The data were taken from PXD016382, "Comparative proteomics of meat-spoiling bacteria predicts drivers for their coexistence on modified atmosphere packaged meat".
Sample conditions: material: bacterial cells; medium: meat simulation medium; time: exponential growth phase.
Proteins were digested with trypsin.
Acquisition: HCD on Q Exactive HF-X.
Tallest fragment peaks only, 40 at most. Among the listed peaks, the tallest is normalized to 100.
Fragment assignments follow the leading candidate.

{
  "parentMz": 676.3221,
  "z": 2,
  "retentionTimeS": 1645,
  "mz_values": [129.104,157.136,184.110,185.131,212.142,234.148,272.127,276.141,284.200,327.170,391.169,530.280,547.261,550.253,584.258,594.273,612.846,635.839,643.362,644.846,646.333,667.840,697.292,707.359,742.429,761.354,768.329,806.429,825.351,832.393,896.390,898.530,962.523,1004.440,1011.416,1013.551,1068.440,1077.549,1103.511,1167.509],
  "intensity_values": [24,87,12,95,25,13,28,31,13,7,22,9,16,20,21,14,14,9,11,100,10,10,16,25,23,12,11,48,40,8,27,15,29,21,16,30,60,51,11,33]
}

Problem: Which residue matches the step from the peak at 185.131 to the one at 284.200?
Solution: It works out to 99.069, which fits valine (V) (residue mass 99.068).

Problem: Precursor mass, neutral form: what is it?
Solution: In daltons, 1350.630, from (m/z − 1.00728) × 2.

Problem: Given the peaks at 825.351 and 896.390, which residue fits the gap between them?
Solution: Observed 71.039, residue mass 71.037, matched to alanine (A).

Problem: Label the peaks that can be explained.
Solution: y1-18 = 129.104, a2 = 157.136, b2 = 185.131, y2 = 234.148, int(VGD) = 272.127, b3 = 284.200, y6 = 550.253, y13^2 = 584.258, y7 = 697.292, y9-64 = 761.354, y8 = 768.329, y9 = 825.351, y10-64 = 832.393, y10 = 896.390, y12-64 = 1004.440, y11 = 1011.416, y12 = 1068.440, y13-64 = 1103.511, y13 = 1167.509

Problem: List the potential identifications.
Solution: AIVGDAGAM(+15.99)GGSDSK
Probability correct: 0.99
Runners-up: -
Likely interfering peptide: M(+15.99)KDGVVIM(+15.99)NASR [z=2] - b2 = 276.141, b3 = 391.169, b5 = 547.261, y5 = 594.273, b6 = 646.333, y6 = 707.359, y7 = 806.429, y9 = 962.523, y10 = 1077.549